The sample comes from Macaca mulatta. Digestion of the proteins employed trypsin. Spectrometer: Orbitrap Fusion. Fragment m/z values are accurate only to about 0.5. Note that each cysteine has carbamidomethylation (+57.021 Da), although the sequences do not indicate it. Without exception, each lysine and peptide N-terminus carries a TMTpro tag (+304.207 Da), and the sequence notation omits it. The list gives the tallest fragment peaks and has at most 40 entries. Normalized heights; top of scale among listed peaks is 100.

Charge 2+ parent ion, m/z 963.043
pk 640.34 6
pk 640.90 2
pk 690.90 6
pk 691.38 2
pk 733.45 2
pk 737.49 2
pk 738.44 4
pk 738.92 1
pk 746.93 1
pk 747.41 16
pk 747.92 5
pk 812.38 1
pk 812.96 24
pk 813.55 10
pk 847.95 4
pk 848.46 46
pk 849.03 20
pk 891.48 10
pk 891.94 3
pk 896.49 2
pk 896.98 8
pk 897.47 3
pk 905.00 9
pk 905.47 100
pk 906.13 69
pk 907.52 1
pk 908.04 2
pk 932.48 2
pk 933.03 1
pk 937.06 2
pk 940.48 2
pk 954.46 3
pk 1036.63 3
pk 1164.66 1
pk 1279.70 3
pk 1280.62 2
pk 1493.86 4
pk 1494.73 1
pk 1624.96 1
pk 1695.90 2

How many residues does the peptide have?
Its length is 11 residues.

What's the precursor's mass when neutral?
1924.071 Da, obtained as 2 × (m/z − 1.00728).

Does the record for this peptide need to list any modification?
Negative.

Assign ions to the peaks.
905.47 [b2-H2O or b10 2+], 848.46 [b9 2+], 812.96 [b8 2+], 747.41 [b7 2+], 896.98 [b10-NH3 2+ or b10-H2O 2+], 640.34 [b5 2+], 690.90 [b6 2+], 1493.86 [b7], 1279.70 [b5], 1036.63 [b3], 737.49 [b1], 1280.62 [b5 M+1], 1695.90 [b9], 1494.73 [b7 M+1], 1624.96 [b8]

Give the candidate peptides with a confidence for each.
1. KWIQDTIMANP	high

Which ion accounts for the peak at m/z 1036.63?
At m/z 1036.63 the ion is b3, which denotes the first 3 residues (KWI), charge 1+.

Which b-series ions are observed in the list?
b1, b3, b5, b6, b7, b8 and b9.

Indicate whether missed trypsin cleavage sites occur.
The enzyme failed to cut after K1, giving a count of 1.

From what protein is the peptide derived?
Prostate-specific antigen (KLK3, P33619), residues 251 to 261; it is shared, with other genes numbering 2.